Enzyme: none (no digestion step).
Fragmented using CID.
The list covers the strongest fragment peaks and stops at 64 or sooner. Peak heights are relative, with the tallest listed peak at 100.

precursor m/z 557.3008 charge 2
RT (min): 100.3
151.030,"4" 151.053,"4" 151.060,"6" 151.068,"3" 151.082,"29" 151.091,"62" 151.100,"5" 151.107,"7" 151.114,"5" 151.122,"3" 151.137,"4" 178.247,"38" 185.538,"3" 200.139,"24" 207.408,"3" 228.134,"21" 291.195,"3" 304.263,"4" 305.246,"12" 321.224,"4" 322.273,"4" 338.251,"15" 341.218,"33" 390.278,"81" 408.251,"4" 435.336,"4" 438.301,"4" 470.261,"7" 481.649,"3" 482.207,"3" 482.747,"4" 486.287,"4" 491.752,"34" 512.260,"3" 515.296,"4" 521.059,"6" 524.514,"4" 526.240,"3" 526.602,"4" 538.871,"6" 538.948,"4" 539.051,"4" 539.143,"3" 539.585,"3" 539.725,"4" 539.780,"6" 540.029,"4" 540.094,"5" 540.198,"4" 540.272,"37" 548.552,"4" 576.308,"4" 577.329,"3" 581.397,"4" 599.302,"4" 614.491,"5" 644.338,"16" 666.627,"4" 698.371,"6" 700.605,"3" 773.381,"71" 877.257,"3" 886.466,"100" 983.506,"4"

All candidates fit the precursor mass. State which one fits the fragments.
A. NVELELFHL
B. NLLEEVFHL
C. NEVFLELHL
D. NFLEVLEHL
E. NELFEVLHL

NLLEEVFHL, option B.

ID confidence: 99%
Ions assigned: 200.14 (a2), 228.13 (b2), 341.22 (b3), 470.26 (b4), 482.75 (b8-H2O(2+)), 491.75 (b8(2+)), 515.30 (y4), 599.30 (b5), 644.34 (y5), 698.37 (b6), 773.38 (y6), 886.47 (y7)